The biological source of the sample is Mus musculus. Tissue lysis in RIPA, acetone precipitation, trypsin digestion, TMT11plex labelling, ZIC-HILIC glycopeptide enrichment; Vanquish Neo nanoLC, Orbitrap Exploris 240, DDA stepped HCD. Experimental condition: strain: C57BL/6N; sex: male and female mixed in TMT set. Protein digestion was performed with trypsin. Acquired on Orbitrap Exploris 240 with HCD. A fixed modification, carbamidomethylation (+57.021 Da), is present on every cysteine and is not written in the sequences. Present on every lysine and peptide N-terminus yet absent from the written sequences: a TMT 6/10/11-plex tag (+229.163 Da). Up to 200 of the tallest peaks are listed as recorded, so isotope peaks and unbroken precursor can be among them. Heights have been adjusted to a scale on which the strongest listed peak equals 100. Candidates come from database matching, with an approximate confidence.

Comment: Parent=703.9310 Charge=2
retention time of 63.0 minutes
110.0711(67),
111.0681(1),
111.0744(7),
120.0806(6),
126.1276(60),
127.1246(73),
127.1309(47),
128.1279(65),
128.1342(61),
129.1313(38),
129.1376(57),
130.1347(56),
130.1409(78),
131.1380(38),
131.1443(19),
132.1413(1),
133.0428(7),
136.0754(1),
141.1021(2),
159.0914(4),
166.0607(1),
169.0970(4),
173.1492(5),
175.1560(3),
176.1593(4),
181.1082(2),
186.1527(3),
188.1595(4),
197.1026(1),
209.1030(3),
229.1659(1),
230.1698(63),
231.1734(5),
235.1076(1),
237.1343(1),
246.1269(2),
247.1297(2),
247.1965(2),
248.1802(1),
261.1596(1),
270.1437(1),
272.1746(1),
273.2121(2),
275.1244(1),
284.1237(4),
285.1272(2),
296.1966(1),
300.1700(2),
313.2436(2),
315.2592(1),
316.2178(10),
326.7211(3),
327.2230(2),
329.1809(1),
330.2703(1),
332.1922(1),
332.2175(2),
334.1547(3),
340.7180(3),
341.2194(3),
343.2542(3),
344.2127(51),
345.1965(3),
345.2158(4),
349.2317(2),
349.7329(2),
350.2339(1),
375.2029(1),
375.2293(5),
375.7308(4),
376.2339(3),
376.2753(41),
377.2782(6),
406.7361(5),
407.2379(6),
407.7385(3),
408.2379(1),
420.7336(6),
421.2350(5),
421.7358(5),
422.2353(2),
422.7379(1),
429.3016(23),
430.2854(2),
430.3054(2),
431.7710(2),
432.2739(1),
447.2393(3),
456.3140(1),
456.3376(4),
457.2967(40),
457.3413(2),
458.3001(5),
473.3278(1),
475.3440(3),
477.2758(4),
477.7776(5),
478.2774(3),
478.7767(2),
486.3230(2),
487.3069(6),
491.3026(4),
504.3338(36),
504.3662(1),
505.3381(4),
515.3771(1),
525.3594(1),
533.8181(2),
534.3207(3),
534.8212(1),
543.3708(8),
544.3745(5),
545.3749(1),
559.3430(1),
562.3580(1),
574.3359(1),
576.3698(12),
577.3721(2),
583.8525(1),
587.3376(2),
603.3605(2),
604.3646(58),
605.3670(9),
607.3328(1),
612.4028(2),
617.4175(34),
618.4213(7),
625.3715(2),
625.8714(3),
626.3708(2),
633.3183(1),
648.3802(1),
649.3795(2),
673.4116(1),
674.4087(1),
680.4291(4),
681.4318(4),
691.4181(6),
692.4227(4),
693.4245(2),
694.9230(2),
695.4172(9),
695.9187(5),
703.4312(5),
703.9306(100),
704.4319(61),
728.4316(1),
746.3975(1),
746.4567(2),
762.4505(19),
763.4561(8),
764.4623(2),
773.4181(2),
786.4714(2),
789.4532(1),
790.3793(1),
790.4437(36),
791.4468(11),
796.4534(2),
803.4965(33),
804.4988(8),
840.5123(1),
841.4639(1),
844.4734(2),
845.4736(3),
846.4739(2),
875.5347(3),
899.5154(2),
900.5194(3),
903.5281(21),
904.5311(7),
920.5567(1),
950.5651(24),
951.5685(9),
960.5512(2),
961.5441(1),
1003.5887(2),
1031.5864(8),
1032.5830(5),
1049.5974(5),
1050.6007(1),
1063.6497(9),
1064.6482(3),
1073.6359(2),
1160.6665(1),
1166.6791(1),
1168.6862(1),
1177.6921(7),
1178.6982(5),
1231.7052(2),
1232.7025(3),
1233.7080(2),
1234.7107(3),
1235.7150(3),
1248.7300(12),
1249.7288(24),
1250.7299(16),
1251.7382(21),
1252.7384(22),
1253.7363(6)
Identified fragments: {"376.2753": "y1 +K", "504.3338": "y2 +Q", "617.4175": "y3 +I", "803.4965": "y4 +W", "950.5651": "y5 +F", "1063.6497": "y6 +L", "344.2127": "b1 +N", "457.2967": "b2 +L", "604.3646": "b3 +F", "790.4437": "b4 +W", "903.5281": "b5 +I", "1031.5864": "b6 +Q", "486.3230": "y2-H2O", "487.3069": "y2-NH3", "786.4714": "y4-NH3", "587.3376": "b3-NH3", "773.4181": "b4-NH3", "316.2178": "a1", "429.3016": "a2", "576.3698": "a3", "875.5347": "a5", "1003.5887": "a6", "694.9230": "precursor-H2O++", "695.4172": "precursor-NH3++", "703.9306": "precursor++", "261.1596": "int LF", "272.1746": "int WI-CO", "300.1700": "int WI", "334.1547": "int FW", "447.2393": "int LFW", "120.0806": "immonium F", "159.0914": "immonium W", "230.1698": "intact tag", "126.1276": "reporter ion", "127.1246": "reporter ion", "127.1309": "reporter ion", "128.1279": "reporter ion", "128.1342": "reporter ion", "129.1313": "reporter ion", "129.1376": "reporter ion", "130.1347": "reporter ion", "130.1409": "reporter ion", "131.1380": "reporter ion", "131.1443": "reporter ion", "132.1413": "reporter ion 13C", "231.1734": "intact tag 13C", "345.2158": "b1 13C", "377.2782": "y1 13C", "430.3054": "a2 13C", "458.3001": "b2 13C", "505.3381": "y2 13C", "577.3721": "a3 13C", "605.3670": "b3 13C", "618.4213": "y3 13C", "695.9187": "precursor-NH3++ 13C", "704.4319": "precursor++ 13C", "791.4468": "b4 13C", "804.4988": "y4 13C", "904.5311": "b5 13C", "951.5685": "y5 13C", "1032.5830": "b6 13C", "1064.6482": "y6 13C"}
Assignment: NLFWIQK
Posterior probability: 99%
PTMs: only the fixed ones
Chemical formula: C63[13C]8H109N13[15N]2O14
Precursor mass error: -0.9 ppm
Explained intensity: 73%
Cleavages seen: 6 of 6
Source protein: N-acetyltaurine hydrolase (Pter, Q60866)
Position in protein: 56-62
Observed mass: 1405.847 Da
Order not shown by the fragments: none
Looks chimeric with: LLSHCLLVTLASHHPADFTPAVHASLDK [z=5] - b2 456.3376, y2 491.3026, b3 543.3708, b4 680.4291, y4 691.4181, y5 762.4505, y6 899.5154, y9 1166.6791